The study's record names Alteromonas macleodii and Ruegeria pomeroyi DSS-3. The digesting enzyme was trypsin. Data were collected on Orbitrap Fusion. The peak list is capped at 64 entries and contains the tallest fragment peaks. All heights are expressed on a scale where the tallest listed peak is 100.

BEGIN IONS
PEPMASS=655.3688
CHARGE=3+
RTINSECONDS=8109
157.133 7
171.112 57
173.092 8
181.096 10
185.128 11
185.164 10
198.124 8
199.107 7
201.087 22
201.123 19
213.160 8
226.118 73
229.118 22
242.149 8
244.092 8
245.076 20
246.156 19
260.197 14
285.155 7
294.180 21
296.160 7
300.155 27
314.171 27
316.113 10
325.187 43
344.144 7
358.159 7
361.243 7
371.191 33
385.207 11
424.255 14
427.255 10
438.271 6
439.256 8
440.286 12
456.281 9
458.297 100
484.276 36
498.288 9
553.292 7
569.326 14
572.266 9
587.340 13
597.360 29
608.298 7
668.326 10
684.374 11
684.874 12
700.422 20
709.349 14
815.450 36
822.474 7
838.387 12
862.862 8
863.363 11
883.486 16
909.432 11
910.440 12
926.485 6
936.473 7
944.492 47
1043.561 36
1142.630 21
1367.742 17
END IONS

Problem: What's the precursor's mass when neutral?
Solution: 1963.085 Da, i.e. (m/z − 1.00728) × 3.

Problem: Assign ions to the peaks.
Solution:
y2: 260.197
y3: 361.243
y4: 458.297
y5: 587.340
y6: 700.422
y7: 815.450
y8: 944.492
y9: 1043.561
y10: 1142.630
y12: 1367.742
y12++: 684.374
b2: 171.112
b3: 300.155
b4: 371.191
b5: 484.276
b6: 597.360
b8: 822.474
y4-H2O: 440.286
y5-H2O: 569.326
y8-H2O: 926.485
a5: 456.281
int(AL-CO): 157.133
int(EA-CO): 173.092
int(PT-H2O): 181.096
int(AL): 185.128
int(PQ-CO): 198.124
int(PT): 199.107
int(EA): 201.087
int(VE-CO): 201.123
int(PQ): 226.118
int(VE): 229.118
int(ED): 245.076
int(EAL-H2O): 296.160
int(EAL): 314.171
int(PQV): 325.187
int(VED): 344.144
int(EDL): 358.159
int(PQVV): 424.255
int(EALL): 427.255
int(LPQV): 438.271
int(PQVVED): 668.326
y12++ isotope: 684.874

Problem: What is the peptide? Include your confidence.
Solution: AVEALLPQVVEDLEPTLK
Probability correct: 0.99
Further peaks fit a co-eluting peptide: LVVKADDAAIDEALGNLAETAQDFK (4+), giving b2 213.160, y2 294.180, y6 709.349, y7 838.387, b9 883.486, y8 909.432